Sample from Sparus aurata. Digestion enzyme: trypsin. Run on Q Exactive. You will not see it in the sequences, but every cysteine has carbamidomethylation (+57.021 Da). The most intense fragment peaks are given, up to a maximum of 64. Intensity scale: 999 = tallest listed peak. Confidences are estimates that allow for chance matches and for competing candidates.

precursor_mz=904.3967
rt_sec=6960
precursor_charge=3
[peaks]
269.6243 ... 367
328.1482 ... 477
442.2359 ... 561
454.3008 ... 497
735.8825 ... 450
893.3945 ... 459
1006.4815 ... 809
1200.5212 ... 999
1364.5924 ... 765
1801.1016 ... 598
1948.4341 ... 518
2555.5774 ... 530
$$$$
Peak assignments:
- 328.1482: b3
- 1006.4815: b9
- 1200.5212: y10
- 1364.5924: b13
Call: (+42.01)-ADVLDLHEAGGEDFPMDEDESIHK
Confidence: 0.60
Observed mass: 2710.168 Da